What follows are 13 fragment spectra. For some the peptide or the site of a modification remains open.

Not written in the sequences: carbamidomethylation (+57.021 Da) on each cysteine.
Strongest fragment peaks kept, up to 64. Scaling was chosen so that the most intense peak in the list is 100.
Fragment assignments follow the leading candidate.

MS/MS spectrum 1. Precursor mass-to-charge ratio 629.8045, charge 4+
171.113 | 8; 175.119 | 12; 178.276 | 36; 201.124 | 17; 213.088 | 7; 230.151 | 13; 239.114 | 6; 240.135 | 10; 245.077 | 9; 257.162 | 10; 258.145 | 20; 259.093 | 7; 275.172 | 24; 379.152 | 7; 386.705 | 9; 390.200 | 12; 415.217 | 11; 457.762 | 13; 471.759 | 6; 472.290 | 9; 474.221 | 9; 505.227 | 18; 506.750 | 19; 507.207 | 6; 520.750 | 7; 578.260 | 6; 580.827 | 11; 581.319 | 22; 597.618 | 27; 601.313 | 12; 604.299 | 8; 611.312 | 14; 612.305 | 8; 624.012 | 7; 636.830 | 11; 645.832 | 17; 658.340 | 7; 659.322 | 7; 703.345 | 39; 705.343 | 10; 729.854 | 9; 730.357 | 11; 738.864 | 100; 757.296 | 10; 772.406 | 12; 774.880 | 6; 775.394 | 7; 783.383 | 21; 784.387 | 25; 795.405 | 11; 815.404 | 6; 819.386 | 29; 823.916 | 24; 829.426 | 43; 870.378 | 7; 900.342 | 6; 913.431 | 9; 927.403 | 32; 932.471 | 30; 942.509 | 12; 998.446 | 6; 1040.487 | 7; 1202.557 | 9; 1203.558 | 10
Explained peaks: internal LG at 171.113 | internal TV at 201.124 | internal TK at 230.151 | internal DE at 245.077 | y2-H2O at 257.162 | y2-NH3 at 258.145 | y2 at 275.172 | b6^2+ at 379.152 | b7-H3PO4^2+ at 386.705 | y3 at 390.200 | b8-H3PO4^2+ at 415.217 | b9-H3PO4^2+ at 471.759 | internal DETK at 474.221 | y4 at 505.227 | b9^2+ at 520.750 | y5 at 604.299 | y11-H2O^2+ at 636.830 | y11^2+ at 645.832 | b6-H3PO4 at 659.322 | y12^2+ at 703.345 | y6 at 705.343 | y13-H2O^2+ at 729.854 | y13-NH3^2+ at 730.357 | y13^2+ at 738.864 | b6 at 757.296 | b7-H3PO4 at 772.406 | y14^2+ at 795.405 | y15-NH3^2+ at 815.404 | y7 at 819.386 | y15^2+ at 823.916 | b8-H3PO4 at 829.426 | b7 at 870.378 | b8 at 927.403 | y8 at 932.471 | b9-H3PO4 at 942.509 | b9 at 1040.487
Leading candidate: KSKS(ph)MDLGIADETKLNTVDDQK [50%]; else KS(ph)KSMDLGIADETKLNTVDDQK [50%]

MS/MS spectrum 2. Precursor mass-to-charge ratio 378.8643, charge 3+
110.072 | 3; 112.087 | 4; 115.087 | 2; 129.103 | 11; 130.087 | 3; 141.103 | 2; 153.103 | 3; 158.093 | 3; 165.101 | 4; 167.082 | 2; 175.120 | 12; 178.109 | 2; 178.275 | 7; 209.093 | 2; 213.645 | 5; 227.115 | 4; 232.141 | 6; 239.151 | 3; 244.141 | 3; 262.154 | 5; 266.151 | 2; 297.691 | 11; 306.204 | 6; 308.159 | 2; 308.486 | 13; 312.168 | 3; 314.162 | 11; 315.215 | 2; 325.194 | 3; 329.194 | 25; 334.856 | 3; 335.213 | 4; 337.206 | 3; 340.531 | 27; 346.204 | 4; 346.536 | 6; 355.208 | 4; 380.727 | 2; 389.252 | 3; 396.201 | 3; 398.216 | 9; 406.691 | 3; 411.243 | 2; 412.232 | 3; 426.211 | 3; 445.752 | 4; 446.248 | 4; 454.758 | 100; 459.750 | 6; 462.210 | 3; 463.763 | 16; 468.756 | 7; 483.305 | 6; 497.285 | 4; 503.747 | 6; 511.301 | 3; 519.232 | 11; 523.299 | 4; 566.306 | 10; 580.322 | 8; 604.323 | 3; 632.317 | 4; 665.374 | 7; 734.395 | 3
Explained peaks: -
Leading candidate: not identified

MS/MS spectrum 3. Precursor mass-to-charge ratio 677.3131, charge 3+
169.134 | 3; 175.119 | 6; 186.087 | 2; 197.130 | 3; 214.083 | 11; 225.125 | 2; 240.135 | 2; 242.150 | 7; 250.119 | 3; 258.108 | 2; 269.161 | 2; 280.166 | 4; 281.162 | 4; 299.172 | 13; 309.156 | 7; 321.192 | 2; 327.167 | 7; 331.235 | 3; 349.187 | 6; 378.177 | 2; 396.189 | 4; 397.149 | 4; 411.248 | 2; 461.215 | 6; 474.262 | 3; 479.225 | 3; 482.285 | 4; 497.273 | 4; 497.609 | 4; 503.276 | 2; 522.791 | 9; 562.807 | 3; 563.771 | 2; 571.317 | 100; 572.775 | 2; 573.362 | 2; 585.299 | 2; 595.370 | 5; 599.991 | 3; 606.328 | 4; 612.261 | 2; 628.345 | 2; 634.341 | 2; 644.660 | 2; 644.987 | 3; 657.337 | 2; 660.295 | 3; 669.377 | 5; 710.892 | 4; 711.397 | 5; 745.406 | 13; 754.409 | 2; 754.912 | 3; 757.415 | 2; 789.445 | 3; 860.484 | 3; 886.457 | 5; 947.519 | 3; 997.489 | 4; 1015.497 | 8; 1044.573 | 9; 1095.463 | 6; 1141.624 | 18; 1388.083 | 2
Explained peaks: internal PV-CO at 169.134 | y1 at 175.119 | internal PV at 197.130 | b3-H3PO4 at 214.083 | b4-H3PO4 at 327.167 | y3 at 411.248 | y9^2+ at 474.262 | y4 at 482.285 | y10^2+ at 522.791 | y11-NH3^2+ at 562.807 | y11^2+ at 571.317 | y5 at 595.370 | prec-H3PO4^3+ at 644.660 | prec-H3PO4^3+ iso1 at 644.987 | y13^2+ at 669.377 | y14-H3PO4^2+ at 710.892 | y14-H3PO4^2+ iso1 at 711.397 | y15-H3PO4^2+ at 754.409 | y15-H3PO4^2+ iso1 at 754.912 | y7 at 789.445 | y8 at 860.484 | y9 at 947.519 | y10 at 1044.573 | y11 at 1141.624
Leading candidate: S(ph)SGLST(ph)PVPPSAGHLAHVR [50%]; else SS(ph)GLST(ph)PVPPSAGHLAHVR [45%]

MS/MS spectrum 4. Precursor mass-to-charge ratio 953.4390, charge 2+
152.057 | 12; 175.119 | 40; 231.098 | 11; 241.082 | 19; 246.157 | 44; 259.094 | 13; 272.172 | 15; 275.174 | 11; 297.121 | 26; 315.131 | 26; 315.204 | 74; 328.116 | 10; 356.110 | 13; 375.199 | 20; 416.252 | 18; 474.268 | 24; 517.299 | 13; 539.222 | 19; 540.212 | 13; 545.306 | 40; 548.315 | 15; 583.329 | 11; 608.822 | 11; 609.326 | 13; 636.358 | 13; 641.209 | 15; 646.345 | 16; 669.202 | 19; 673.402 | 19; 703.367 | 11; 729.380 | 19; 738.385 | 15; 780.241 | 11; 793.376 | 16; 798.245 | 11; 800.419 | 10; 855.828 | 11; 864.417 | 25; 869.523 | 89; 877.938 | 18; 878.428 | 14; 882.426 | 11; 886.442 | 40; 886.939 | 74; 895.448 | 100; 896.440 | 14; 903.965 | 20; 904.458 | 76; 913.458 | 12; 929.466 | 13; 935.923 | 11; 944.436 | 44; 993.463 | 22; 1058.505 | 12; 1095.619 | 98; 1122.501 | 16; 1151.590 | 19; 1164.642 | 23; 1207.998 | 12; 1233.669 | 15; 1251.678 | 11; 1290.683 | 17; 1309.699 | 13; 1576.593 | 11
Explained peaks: y1 at 175.119 | y2 at 246.157 | b3-H2O at 297.121 | b3 at 315.131 | y3 at 375.199 | y4 at 474.268 | b6-H2O at 539.222 | b6-NH3 at 540.212 | y5 at 545.306 | y10^2+ at 548.315 | y6 at 673.402 | y8 at 869.523 | prec-H3PO4^2+ at 904.458 | prec-H2O^2+ at 944.436 | y10 at 1095.619 | y11-H3PO4 at 1164.642 | y12-H3PO4 at 1251.678
Leading candidate: EANANGSS(ph)PEPVKAVEAR [98%]

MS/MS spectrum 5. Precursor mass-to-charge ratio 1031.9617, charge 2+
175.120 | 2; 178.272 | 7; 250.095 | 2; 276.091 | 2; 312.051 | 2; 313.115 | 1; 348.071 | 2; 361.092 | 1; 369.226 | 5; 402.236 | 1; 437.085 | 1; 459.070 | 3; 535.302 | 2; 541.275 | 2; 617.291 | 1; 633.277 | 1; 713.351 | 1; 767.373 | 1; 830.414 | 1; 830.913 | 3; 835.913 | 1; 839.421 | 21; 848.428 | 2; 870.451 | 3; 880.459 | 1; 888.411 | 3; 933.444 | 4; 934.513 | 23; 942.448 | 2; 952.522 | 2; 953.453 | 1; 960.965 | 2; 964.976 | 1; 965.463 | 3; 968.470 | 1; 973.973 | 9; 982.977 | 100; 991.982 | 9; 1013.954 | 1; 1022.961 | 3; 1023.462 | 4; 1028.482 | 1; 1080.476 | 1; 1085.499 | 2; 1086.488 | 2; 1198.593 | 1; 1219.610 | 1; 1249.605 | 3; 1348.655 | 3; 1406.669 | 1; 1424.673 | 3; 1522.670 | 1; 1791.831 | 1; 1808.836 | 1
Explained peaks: -
Leading candidate: none found

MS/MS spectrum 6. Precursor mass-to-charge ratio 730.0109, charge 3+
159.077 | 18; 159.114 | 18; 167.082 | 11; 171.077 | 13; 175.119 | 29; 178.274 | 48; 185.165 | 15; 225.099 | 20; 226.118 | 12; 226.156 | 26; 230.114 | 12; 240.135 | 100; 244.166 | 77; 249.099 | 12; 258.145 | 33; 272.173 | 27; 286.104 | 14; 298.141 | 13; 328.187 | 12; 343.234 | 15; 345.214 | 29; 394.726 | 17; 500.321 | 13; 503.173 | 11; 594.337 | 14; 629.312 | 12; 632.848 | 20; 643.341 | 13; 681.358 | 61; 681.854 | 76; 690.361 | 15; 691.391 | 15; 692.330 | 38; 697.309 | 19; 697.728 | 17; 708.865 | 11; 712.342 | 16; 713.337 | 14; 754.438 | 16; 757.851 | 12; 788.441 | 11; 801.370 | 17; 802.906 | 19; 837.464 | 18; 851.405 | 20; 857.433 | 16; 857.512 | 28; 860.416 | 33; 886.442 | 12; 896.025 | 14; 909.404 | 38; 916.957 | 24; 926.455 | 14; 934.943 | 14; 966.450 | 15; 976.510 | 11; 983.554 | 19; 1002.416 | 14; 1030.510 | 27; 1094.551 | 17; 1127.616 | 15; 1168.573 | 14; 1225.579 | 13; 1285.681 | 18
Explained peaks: b2 at 159.077 | y2-H2O at 226.156 | b3-H2O at 240.135 | y2 at 244.166 | b3 at 258.145 | y3-NH3 at 328.187 | y3 at 345.214 | y14-H3PO4^2+ at 643.341 | y14^2+ at 692.330 | y15-H3PO4^2+ at 708.865 | y15^2+ at 757.851 | y16^2+ at 801.370 | y17-H3PO4^2+ at 802.906 | y8 at 857.512 | y18-H3PO4^2+ at 860.416 | y18^2+ at 909.404 | y19-H3PO4^2+ at 916.957 | y10-H3PO4 at 983.554 | y12-H3PO4 at 1127.616 | y11 at 1168.573 | y12 at 1225.579 | y14-H3PO4 at 1285.681
Leading candidate: ASVLDTSMSAGSGS(ph)PSKTVTPK [90%]

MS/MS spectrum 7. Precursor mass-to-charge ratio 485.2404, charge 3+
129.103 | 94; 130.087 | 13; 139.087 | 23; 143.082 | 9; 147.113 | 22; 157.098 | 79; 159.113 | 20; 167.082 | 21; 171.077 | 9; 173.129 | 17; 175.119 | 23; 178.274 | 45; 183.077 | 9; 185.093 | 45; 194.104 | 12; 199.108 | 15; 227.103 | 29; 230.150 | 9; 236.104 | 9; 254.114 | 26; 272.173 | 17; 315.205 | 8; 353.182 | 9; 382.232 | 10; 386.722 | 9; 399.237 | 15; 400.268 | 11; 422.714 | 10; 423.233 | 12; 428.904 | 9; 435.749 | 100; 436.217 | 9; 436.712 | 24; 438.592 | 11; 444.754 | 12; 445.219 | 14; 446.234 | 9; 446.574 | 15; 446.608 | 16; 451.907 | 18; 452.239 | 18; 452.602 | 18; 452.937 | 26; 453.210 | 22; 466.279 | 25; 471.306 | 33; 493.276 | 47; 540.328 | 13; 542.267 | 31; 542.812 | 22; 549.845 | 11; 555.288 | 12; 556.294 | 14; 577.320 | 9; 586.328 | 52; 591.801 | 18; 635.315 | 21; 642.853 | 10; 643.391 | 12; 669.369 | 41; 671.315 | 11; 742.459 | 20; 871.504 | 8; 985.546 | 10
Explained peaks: -
Leading candidate: no reliable match

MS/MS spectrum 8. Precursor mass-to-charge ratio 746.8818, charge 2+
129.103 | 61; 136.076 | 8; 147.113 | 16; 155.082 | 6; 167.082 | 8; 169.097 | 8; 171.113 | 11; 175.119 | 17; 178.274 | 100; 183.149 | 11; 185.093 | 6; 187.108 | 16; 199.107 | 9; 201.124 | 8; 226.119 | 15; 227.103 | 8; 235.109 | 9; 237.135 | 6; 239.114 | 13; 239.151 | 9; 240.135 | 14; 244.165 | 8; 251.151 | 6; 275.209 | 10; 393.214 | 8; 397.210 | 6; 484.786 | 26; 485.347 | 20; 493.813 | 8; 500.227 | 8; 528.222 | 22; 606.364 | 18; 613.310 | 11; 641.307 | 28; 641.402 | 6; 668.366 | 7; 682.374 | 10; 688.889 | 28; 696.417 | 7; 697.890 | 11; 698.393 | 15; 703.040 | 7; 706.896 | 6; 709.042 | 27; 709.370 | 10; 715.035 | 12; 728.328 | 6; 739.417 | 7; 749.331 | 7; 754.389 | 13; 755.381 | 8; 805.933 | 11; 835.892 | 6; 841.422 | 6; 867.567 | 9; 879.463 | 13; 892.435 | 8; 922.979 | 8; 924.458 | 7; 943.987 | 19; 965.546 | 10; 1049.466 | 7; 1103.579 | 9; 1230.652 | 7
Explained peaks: y1-H2O at 129.103 | y1 at 147.113 | a2 at 235.109 | y2 at 275.209 | y4 at 485.347 | a4 at 500.227 | b4 at 528.222 | a5 at 613.310 | b5 at 641.307 | y6-H3PO4 at 641.402 | prec-H3PO4^2+ at 697.890 | prec-H3PO4^2+ iso1 at 698.393 | b6 at 754.389 | b6 iso1 at 755.381 | b7 at 841.422 | y8-H3PO4 at 867.567 | y8 at 965.546 | y10 at 1230.652
Leading candidate: DFQHLISS(ph)PLKK [95%]; else DFQHLIS(ph)SPLKK [5%]

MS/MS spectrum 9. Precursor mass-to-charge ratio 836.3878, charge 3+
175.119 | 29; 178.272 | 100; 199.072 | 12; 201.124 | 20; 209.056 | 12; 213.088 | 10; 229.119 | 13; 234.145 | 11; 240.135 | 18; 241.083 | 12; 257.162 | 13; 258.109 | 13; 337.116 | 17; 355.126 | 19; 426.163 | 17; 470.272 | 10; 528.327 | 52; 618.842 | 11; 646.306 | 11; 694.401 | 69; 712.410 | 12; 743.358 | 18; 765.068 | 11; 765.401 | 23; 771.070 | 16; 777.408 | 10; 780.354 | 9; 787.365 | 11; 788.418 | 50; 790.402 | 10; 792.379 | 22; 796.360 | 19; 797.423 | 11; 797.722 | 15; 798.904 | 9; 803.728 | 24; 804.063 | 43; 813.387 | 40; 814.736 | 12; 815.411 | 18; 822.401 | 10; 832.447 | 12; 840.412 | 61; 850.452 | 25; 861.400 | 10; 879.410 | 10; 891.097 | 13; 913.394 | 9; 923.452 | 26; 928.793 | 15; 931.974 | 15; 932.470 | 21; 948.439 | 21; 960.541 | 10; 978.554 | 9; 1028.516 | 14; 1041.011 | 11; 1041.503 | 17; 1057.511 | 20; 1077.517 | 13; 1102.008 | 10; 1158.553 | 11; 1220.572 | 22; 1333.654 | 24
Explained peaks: y1 at 175.119 | b2-NH3 at 240.135 | b2 at 257.162 | y4 at 528.327 | y6-H3PO4 at 694.401 | y6 at 792.379 | b7-NH3 at 796.360 | y13-H3PO4^2+ at 798.904 | prec-H3PO4^3+ at 803.728 | prec-H3PO4^3+ iso1 at 804.063 | b7 at 813.387 | y7-H3PO4 at 861.400 | y8-H3PO4 at 948.439 | b9 at 1057.511 | b10 at 1220.572 | b11 at 1333.654
Leading candidate: KQEQANNPFYIKSS(ph)PS(ph)PQKR [80%]; else KQEQANNPFYIKS(ph)SPS(ph)PQKR [20%]

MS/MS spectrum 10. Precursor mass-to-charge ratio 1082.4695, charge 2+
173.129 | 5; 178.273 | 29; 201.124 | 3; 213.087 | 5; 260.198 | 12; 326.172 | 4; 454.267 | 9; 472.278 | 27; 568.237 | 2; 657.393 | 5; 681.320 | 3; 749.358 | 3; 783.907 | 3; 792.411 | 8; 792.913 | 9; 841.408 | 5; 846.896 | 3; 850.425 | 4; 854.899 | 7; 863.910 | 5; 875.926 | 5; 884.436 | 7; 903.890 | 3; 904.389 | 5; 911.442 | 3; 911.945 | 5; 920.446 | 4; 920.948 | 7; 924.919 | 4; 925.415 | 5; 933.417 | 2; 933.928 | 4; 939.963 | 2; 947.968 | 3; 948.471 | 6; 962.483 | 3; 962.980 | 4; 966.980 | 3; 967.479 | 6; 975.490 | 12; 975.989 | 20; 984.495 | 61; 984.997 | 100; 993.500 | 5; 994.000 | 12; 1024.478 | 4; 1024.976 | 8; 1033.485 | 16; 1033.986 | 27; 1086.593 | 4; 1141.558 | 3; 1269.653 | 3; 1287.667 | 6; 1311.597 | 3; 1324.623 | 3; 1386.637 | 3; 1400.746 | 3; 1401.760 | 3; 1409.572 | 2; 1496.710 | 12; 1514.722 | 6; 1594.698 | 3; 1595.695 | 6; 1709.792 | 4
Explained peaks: -
Leading candidate: unassigned

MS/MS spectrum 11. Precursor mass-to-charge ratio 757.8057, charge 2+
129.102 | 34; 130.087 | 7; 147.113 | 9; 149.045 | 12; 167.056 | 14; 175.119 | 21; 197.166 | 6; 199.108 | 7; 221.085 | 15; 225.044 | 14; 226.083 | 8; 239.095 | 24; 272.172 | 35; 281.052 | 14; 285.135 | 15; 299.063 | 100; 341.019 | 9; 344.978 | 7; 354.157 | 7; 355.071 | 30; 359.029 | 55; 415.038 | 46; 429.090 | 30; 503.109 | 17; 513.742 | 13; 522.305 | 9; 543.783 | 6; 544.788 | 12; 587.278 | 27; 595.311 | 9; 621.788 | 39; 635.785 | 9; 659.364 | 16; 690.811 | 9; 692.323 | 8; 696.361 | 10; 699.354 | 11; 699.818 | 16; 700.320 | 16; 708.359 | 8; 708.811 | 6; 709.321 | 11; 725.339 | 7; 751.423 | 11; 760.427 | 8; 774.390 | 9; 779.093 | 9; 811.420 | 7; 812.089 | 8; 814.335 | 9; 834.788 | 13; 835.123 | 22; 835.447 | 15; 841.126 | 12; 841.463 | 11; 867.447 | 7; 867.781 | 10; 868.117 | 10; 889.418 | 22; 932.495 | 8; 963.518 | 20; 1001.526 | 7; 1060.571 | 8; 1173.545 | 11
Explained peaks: y1 at 175.119 | y8^2+ at 513.742 | y4 at 522.305 | y9^2+ at 587.278 | y10-H3PO4^2+ at 621.788 | y5 at 659.364 | y6 at 774.390 | y7 at 889.418 | y9 at 1173.545
Leading candidate: SSS(ph)FHDDHFLSR [70%]; else S(ph)SSFHDDHFLSR [25%]

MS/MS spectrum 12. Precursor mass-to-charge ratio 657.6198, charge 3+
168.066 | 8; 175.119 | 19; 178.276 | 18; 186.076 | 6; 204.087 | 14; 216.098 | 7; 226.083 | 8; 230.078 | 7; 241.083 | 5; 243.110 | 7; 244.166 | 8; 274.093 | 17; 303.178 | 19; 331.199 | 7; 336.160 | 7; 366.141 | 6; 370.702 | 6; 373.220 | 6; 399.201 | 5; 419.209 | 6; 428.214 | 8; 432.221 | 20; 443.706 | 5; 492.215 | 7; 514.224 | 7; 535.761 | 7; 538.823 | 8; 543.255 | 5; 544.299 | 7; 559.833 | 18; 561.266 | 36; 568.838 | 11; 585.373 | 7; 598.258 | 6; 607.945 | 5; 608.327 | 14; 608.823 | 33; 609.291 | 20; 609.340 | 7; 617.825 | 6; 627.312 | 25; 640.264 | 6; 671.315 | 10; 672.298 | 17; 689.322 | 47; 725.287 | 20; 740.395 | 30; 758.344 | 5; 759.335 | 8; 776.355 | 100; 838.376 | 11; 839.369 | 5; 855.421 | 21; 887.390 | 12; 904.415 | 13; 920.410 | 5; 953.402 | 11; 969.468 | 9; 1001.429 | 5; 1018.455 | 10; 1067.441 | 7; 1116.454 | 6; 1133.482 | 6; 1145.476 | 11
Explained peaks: y1 at 175.119 | internal QS at 216.098 | internal DN at 230.078 | internal NQ at 243.110 | y2 at 303.178 | y5-H2O^2+ at 336.160 | b8-H3PO4^2+ at 370.702 | b5-H3PO4 at 399.201 | b9-H3PO4^2+ at 428.214 | y3 at 432.221 | y7-H2O^2+ at 443.706 | b6-H3PO4 at 514.224 | y4-H2O at 543.255 | y4 at 561.266 | b11^2+ at 598.258 | b7-H3PO4 at 627.312 | y5-H2O at 671.315 | y5-NH3 at 672.298 | y5 at 689.322 | b7 at 725.287 | b8-H3PO4 at 740.395 | y6-H2O at 758.344 | y6-NH3 at 759.335 | y6 at 776.355 | b8 at 838.376 | b8 iso1 at 839.369 | b9-H3PO4 at 855.421 | y7-NH3 at 887.390 | y7 at 904.415 | b9 at 953.402 | b10-H3PO4 at 969.468 | y8-NH3 at 1001.429 | y8 at 1018.455 | b10 at 1067.441 | y9-NH3 at 1116.454 | y9 at 1133.482
Leading candidate: GGSS(ph)KDLLDNQSQEEQR [60%]; else GGS(ph)SKDLLDNQSQEEQR [40%]

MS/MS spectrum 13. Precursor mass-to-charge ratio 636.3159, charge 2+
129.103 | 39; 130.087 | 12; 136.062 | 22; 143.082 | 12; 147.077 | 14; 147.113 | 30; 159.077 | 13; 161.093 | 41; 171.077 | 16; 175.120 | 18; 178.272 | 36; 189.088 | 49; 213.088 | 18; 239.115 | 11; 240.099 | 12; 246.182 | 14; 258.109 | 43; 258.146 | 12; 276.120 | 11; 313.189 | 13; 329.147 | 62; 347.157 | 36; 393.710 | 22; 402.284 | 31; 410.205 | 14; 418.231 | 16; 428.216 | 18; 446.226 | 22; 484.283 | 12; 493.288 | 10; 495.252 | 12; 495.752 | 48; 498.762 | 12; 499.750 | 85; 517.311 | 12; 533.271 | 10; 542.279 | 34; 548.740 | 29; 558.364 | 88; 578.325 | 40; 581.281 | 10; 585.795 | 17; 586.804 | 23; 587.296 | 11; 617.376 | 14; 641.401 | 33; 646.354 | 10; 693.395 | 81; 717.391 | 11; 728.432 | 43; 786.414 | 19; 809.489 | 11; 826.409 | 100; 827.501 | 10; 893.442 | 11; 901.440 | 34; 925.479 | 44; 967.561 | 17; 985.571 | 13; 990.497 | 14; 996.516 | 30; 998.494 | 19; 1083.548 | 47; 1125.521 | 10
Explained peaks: y1-H2O at 129.103 | y1-NH3 at 130.087 | y1 at 147.113 | internal SA at 159.077 | a2 at 161.093 | b2-H2O at 171.077 | b2 at 189.088 | y2 at 246.182 | b3-H2O at 258.109 | internal SAV at 258.146 | b3 at 276.120 | internal PSK at 313.189 | b4-H2O at 329.147 | b4 at 347.157 | a5 at 418.231 | b5-H2O at 428.216 | b5 at 446.226 | y10-H3PO4^2+ at 493.288 | y9^2+ at 498.762 | y10^2+ at 542.279 | y5 at 558.364 | y11^2+ at 585.795 | y6-H3PO4 at 641.401 | y7-H3PO4 at 728.432 | y7 at 826.409 | y8-H3PO4 at 827.501 | y8 at 925.479 | y10-H3PO4 at 985.571 | y9 at 996.516 | y10 at 1083.548 | b11 at 1125.521
Leading candidate: TSSAVST(ph)PSKVK [98%]

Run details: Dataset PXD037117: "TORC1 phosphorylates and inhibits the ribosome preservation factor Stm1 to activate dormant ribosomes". Organisms in this study: Saccharomyces cerevisiae and Homo sapiens. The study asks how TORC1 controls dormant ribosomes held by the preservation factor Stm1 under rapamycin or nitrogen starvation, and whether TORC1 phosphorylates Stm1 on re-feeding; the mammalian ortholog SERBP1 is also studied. Spectra from Orbitrap Fusion Lumos.